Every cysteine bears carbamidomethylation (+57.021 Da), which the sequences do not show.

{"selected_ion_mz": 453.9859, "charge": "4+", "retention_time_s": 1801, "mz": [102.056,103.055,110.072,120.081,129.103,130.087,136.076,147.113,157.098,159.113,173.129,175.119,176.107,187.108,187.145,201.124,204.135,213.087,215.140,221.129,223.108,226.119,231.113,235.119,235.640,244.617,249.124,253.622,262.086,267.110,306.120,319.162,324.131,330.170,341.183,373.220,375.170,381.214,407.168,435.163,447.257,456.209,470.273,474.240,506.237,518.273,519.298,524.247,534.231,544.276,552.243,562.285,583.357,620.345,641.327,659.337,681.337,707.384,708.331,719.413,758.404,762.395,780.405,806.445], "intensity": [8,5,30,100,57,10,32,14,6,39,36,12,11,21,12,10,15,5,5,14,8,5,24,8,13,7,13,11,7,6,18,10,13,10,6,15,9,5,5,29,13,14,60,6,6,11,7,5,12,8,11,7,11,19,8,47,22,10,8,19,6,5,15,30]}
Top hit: EGHEVVGVFTVPDKDGK, probability 99%
Modifications: none | Formula: C80H125N21O27 | Monoisotopic mass: 1811.9054 Da | Species: Equus caballus | Order not shown by the fragments: E1-H3, E4-V5, V6-G7, V8-T10
Ion assignments: a1 (102.06); imm H (110.07); imm F (120.08); y1-H2O (129.10); y1-NH3 (130.09); y1 (147.11); y2-NH3 (187.11); y2 (204.14); b3-H2O (306.12); y3 (319.16); b3 (324.13); y6++ (330.17); PDK internal (341.18); b4-H2O (435.16); y4 (447.26); PDKD internal (456.21); a5 (524.25); b5-H2O (534.23); y5-H2O (544.28); b5 (552.24); y5 (562.29); y6-H2O (641.33); y6 (659.34); b7 (708.33); y7 (758.40)
Another precursor seems to contribute: HPPSVYVLPPTR, 3+, precursor 454.92. Ions: y1 (175.12); b2 (235.12); y3 (373.22); y4 (470.27); b5 (518.27); y5 (583.36); b6 (681.34); b7 (780.41)

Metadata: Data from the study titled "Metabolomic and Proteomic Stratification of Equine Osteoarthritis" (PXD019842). Organism(s): Equus caballus. Conditions of this sample: material: synovial fluid; extract: native (no depletion). Digestion enzyme: trypsin. What were the spectra measured on? Q Exactive.